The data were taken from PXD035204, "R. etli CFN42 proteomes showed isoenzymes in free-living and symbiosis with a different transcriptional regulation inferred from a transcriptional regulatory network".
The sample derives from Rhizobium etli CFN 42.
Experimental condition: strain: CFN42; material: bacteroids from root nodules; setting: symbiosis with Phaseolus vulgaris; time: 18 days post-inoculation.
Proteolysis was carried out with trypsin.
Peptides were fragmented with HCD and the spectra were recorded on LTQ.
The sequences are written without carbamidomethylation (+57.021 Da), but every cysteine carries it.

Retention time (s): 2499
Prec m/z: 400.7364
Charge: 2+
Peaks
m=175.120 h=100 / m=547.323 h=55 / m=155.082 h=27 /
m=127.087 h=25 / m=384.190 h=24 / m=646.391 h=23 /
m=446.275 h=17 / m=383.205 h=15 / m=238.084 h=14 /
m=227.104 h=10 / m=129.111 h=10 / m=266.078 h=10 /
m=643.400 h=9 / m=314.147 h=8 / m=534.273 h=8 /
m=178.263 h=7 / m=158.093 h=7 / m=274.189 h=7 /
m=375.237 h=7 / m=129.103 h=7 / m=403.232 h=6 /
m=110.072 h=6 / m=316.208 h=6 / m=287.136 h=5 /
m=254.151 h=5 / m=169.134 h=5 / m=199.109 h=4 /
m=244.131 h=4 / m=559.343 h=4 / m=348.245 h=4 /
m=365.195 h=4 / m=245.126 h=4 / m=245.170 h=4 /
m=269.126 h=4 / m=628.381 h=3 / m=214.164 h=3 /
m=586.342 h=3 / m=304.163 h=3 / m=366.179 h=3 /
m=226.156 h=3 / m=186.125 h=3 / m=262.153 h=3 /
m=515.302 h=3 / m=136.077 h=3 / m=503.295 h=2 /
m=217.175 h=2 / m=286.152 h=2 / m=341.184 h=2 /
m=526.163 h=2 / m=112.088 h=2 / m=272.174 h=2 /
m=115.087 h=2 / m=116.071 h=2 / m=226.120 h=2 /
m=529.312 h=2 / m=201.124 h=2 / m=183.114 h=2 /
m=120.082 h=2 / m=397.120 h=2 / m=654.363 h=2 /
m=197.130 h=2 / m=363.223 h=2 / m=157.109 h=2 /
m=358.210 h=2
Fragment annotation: 112.088 is immonium R-NH3, 127.087 is a2, 155.082 is b2, 157.109 is y1-H2O, 158.093 is y1-NH3, 169.134 is internal-PV-CO, 175.120 is y1, 183.114 is internal-VT-H2O, 197.130 is internal-PV, 201.124 is internal-VT, 226.156 is a3, 245.126 is y2-NH3, 254.151 is b3, 262.153 is y2, 358.210 is y3-NH3, 363.223 is y7-H2O^2, 375.237 is y3, 446.275 is y4, 529.312 is y5-H2O, 547.323 is y5, 628.381 is y6-H2O, 646.391 is y6
Putative peptide: GPVTAISR
Chance of being right: 99%
Could also be: none in contention
Mods: none; Chemical formula: C34H61N11O11; Calculated mass: 799.4552 Da; Precursor error: +3.8 ppm; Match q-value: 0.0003; Source protein: Hypothetical conserved protein (RHE_CH00621, Q2KCJ9); Protein positions: 244-251; Taxon: Rhizobium etli; Measured neutral mass: 799.458 Da; Order not shown by the fragments: G1-P2